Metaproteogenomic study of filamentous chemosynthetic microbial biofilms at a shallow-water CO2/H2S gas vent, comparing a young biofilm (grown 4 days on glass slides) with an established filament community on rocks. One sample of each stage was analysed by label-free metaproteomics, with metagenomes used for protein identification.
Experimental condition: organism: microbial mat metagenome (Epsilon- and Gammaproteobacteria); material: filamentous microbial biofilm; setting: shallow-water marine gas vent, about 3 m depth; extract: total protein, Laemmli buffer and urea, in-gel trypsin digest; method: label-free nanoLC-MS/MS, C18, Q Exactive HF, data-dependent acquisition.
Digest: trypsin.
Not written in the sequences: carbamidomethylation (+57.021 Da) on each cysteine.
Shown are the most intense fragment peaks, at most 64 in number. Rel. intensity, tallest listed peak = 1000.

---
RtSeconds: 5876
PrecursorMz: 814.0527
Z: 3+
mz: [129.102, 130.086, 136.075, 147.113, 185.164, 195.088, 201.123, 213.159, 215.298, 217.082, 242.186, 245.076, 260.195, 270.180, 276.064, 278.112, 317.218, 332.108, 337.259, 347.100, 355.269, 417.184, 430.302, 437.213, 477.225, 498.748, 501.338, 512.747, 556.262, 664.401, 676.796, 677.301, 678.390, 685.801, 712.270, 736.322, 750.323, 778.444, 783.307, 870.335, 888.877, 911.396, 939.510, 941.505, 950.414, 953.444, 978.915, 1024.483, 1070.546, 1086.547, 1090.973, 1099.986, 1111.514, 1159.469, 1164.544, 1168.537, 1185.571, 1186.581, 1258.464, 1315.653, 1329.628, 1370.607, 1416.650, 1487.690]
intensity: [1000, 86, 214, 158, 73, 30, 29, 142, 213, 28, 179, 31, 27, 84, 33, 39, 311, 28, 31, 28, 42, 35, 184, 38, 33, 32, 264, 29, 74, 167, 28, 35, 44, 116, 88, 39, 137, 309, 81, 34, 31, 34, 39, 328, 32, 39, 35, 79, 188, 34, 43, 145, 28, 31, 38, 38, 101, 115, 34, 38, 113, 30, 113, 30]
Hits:
  IKIEGHCDASGSDEYNYALGLK | firm, 99%
Mods: only the fixed ones | Monoisotopic mass: 2439.1376 Da | Explained intensity: 83% | Bonds covered: 19 of 21 | Observed mass: 2439.136 Da | Residues the ladder does not order: I1-K2, C7-D8
What each peak is: 129.102: y1-H2O | 941.505: y8 | 317.218: y3 | 778.444: y7 | 501.338: y5 | 136.075: imm. Y | 1070.546: y9 | 430.302: y4 | 242.186: b2 | 664.401: y6 | 147.113: y1 | 1099.986: y20^2 | 750.323: b14^2 | 685.801: b13^2 | 1186.581: y10 isotope | 1329.628: y12 | 1416.650: y13 | 1185.571: y10 | 130.086: y1-NH3 | 1024.483: b9 | 556.262: b10^2 | 678.390: b6 | 1090.973: b20^2 | 355.269: b3 | 953.444: b8 | 278.112: int(YN) | 1168.537: b11 | 437.213: int(IEGH) | 978.915: y18^2 | 677.301: b13-H2O^2 isotope | 477.225: b8^2 | 276.064: int(CD) | 950.414: y17^2 | 337.259: b3-H2O | 245.076: int(DE) | 888.877: b16^2 | 1370.607: b13 | 1487.690: y14 | 195.088: int(GH) | 512.747: b9^2 | 332.108: int(SDE) | 347.100: int(CDA) | 1111.514: b10 | 217.082: int(DE-CO) | 676.796: b13-H2O^2 | 260.195: y2